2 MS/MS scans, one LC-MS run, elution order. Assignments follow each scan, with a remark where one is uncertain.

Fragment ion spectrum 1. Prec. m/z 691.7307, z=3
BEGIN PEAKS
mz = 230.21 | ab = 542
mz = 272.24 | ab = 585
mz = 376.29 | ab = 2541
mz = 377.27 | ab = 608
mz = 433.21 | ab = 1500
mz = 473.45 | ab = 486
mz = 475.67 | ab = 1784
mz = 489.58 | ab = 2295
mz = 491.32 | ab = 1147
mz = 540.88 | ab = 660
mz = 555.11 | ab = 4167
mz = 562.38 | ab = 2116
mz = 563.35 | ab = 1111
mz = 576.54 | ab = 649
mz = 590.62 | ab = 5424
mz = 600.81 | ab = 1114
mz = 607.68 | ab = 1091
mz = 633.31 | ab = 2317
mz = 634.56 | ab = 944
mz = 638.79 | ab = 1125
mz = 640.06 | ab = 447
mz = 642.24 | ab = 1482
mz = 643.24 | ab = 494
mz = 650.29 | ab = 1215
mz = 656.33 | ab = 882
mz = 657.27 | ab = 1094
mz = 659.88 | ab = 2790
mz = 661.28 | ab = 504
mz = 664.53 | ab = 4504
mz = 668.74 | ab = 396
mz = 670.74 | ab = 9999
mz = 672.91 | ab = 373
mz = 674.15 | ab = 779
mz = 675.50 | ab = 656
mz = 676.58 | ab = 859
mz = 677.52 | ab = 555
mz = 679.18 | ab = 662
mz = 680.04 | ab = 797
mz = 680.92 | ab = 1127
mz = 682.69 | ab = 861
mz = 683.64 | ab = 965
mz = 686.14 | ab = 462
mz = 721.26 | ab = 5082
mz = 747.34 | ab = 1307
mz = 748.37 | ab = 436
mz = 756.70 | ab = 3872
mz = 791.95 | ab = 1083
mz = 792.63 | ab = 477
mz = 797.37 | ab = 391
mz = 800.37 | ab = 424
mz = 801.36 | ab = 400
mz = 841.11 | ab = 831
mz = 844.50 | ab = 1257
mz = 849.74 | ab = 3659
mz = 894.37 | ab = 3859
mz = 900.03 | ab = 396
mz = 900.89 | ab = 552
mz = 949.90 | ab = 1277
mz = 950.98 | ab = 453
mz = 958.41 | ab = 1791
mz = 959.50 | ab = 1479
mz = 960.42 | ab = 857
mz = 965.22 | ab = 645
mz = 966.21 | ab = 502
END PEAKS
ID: (tmt)-K(tmt)YNIMAFNAADK(tmt) (prob. 0.99)
Identified fragments: 376.29 (y1), 491.32 (y2), 562.38 (y3), 633.31 (y4), 747.34 (y5), 894.37 (y6), 489.58 (b4^2+), 555.11 (b5^2+), 590.62 (b6^2+), 721.26 (b8^2+), 756.70 (b9^2+), 791.95 (b10^2+), 849.74 (b11^2+), 377.27 (y1 isotope), 748.37 (y5 isotope)

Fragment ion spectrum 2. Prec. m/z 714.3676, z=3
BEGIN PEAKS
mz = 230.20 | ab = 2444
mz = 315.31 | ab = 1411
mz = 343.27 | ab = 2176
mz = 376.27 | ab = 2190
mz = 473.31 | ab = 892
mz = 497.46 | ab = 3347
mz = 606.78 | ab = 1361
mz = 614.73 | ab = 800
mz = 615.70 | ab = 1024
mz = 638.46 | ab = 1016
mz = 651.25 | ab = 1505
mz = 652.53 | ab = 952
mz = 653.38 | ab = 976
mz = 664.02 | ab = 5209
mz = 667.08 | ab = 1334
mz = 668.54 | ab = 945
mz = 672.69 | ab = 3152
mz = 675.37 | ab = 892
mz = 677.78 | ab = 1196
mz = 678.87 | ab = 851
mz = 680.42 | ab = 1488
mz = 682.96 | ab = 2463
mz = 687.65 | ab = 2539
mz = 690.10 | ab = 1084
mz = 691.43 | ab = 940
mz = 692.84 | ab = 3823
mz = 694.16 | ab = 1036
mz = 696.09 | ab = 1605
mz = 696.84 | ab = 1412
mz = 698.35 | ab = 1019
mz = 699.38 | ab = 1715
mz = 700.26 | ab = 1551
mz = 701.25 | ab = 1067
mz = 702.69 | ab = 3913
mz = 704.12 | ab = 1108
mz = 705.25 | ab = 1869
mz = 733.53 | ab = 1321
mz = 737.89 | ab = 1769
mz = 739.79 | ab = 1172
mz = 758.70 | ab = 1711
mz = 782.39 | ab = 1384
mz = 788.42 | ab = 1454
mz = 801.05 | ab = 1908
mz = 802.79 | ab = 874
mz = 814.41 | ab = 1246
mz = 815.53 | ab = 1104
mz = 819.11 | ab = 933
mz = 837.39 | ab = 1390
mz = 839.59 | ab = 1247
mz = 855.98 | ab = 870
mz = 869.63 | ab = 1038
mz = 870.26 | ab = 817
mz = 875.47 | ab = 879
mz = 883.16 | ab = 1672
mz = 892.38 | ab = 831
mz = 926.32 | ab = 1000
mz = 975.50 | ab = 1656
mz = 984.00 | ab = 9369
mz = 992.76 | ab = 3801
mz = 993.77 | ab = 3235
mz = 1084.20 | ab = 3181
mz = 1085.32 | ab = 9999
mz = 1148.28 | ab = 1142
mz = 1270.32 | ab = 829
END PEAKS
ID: (tmt)-ETMQSLNDRLASYLDR (prob. 0.75); or none of these (prob. 0.25)
Identified fragments: 653.38 (y5), 837.39 (y7), 497.46 (y8^2+), 668.54 (y11^2+), 892.38 (y15^2+), 870.26 (b13^2+), 984.00 (b15^2+), 788.42 (b12^2+ or b5-H2O)

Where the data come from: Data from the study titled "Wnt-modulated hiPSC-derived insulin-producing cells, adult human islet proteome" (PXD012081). Sample species: Homo sapiens. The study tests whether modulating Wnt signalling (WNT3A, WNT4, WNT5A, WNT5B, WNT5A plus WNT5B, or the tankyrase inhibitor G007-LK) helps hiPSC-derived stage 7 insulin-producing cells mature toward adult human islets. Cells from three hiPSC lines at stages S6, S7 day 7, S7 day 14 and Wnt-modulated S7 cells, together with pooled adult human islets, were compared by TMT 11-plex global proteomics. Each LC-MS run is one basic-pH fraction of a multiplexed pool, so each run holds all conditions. Proteins were digested with trypsin. Fragmentation by CID; spectra measured on Orbitrap Fusion. Fragments were measured at unit resolution, so match them within 0.5 m/z.